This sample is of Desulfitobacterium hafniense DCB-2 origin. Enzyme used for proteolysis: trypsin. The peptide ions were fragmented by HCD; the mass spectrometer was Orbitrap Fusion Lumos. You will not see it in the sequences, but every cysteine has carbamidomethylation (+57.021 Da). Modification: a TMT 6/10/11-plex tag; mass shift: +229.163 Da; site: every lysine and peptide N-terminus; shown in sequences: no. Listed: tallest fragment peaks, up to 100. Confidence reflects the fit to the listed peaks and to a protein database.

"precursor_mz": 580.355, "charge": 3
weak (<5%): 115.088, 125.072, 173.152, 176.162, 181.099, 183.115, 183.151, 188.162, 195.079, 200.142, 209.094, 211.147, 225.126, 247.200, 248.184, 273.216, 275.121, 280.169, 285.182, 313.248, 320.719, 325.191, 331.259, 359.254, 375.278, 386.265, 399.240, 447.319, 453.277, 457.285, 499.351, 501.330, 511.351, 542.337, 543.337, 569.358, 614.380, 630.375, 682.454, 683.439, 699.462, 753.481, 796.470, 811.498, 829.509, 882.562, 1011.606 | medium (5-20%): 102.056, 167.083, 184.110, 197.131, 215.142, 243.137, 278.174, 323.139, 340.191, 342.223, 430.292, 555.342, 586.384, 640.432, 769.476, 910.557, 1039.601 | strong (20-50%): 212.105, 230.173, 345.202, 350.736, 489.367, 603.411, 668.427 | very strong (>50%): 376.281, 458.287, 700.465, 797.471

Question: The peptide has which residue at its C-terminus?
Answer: Lysine, i.e. K.

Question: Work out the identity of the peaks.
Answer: 376.281 y1; 489.367 y2; 603.411 y3; 700.465 y4; 350.736 y4++; 829.509 y5; 345.202 b1; 458.287 b2; 555.342 b3; 668.427 b4; 797.471 b5; 910.557 b6; 1039.601 b7; 359.254 y1-NH3; 586.384 y3-NH3; 682.454 y4-H2O; 683.439 y4-NH3; 342.223 y4-NH3++; 811.498 y5-H2O; 430.292 a2; 640.432 a4; 769.476 a5; 882.562 a6; 1011.606 a7; 183.151 int LP-CO; 184.110 int PN-CO; 211.147 int LP; 212.105 int PN; 215.142 int IE-CO; 225.126 int IE-H2O; 243.137 int IE; 325.191 int PNL; 340.191 int PIE; 453.277 int LPIE; 102.056 immonium E; 230.173 tag ion

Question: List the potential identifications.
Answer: DLPIELEPNLK 99%

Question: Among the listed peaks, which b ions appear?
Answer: b1, b2, b3, b4, b5, b6 and b7.